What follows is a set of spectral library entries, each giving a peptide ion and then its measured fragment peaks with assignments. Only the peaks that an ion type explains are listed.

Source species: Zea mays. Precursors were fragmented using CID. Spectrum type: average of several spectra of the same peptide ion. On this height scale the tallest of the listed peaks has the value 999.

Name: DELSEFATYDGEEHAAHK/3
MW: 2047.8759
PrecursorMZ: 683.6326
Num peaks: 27
217.0780 134 a2
245.0726 323 b2
358.1538 183 b3
364.1429 92 SEF internal
427.1738 98 b4-18
435.1799 54 SEFA internal
445.1833 104 b4
497.2141 67 y9^2
556.2153 139 b5-18
563.2963 94 y5
574.2245 94 b5
629.2709 268 y11^2
664.7863 426 y12^2
677.6223 81 prec-18^3
692.3386 105 y6
729.3112 97 y13-18^2
738.3204 528 y13^2
793.8335 76 y14-18^2
794.3402 86 y14-18^2 M+1
802.8410 418 y14^2
837.3504 160 y15-18^2
846.3562 999 y15^2
878.3963 212 y8
902.8962 470 y16^2
993.4221 185 y9
1156.4873 127 y10
1257.5330 76 y11
Reliability: confident

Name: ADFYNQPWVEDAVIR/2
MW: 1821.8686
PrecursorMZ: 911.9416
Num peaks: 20
288.1971 68 y2
334.1336 119 b3
469.1999 131 a4
497.1943 118 b4
573.3261 117 y5
594.2122 108 b5-17
611.2351 280 b5
702.3678 314 y6
711.2959 56 a6
722.2689 286 b6-17
739.2939 608 b6
801.4329 156 y7
818.8933 95 y13^2
836.3471 67 b7
903.4225 98 prec-17^2
903.9154 148 prec-17^2 M+1
987.5116 130 y8
1084.5637 999 y9
1212.6227 95 y10
1326.6656 76 y11
Reliability: confident

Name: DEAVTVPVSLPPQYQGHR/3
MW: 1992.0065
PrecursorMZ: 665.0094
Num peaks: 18
245.0719 151 b2
316.1080 351 b3
387.1798 74 a4
415.1751 138 b4
491.7387 250 y8^2
498.2119 258 b5-18
516.2240 141 b5
597.2786 288 b6-18
615.2878 88 b6
689.8538 999 y12^2
739.3866 133 y13^2
789.9108 337 y14^2
839.4435 115 y15^2
874.9635 129 y16^2
885.4171 154 y7
982.4729 718 y8
1095.5543 67 y9
1182.5859 75 y10
Reliability: confident

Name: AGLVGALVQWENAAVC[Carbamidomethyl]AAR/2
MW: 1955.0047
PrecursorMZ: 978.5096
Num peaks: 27
398.2378 72 b5
469.2678 435 b6
477.2181 334 y4
554.3589 211 a7
564.3388 104 b7-18
576.2836 248 y5
582.3499 968 b7
638.2898 112 y11^2
647.3196 219 y6
653.4315 133 a8
654.4253 53 a8 M+1
681.4176 999 b8
718.3537 130 y7
779.8819 140 y14^2
808.3943 256 y15^2
809.4768 453 b9
832.3994 433 y8
857.9338 122 y16^2
961.4412 609 y9
969.4866 129 prec-18^2
969.9736 216 prec-17^2
995.5481 215 b10
1147.5166 388 y10
1275.5708 561 y11
1374.6509 192 y12
1380.7202 51 b14
1615.7625 77 y15
Reliability: confident

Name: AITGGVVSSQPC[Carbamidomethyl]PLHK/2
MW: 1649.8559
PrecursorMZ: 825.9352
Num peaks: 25
284.1633 225 y2
286.1651 297 b3
325.1768 152 b4-18
343.1949 210 b4
400.2084 414 b5
471.2909 213 a6
494.3001 156 y4
499.2888 164 b6
576.7877 126 y10^2
598.3438 105 b7
654.3158 153 y5
685.3872 194 b8
725.3607 285 y14-17^2
733.8590 293 y14^2
734.3676 368 y6-17
751.3853 926 y6
781.3955 99 y15-18^2
817.4199 564 prec-17^2
882.4789 99 b10-18
900.4729 102 b10
966.4561 305 y8
967.4729 120 y8 M+1
1053.5021 999 y9
1152.5665 581 y10
1251.6144 102 y11
Reliability: confident